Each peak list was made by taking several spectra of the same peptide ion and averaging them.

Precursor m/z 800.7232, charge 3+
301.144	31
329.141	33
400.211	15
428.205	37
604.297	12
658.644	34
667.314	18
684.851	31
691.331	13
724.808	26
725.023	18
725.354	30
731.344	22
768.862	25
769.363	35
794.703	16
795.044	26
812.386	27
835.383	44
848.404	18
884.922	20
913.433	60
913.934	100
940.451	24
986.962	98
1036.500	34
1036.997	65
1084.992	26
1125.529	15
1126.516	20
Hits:
1. GGDVVFGVAHQHAGGAGASLHGADGR: good
Modified residues: none | Chemical formula: C101H154N36O33 | Share of listed intensity explained: 78% | Stretches of unproven order: G1-V4, A9-Q11, H12-A13, G14-A16, G17-A18, L20-D24, G25-R26
Peak assignments: 301.14 is a4; 329.14 is b4; 400.21 is a5; 428.21 is b5; 667.31 is y15++; 725.35 is y7; 731.34 is b8; 794.70 is precursor-H2O+++; 795.04 is precursor-NH3+++; 812.39 is y8; 835.38 is y18++; 884.92 is y19++; 913.43 is y20++; 913.93 is y20++ M+1; 940.45 is y10; 986.96 is y21++; 1036.50 is y22++; 1037.00 is y22++ M+1; 1084.99 is b24++; 1125.53 is y13; 1126.52 is y13 M+1

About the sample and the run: Source species: Zea mays. The fragments were produced by CID.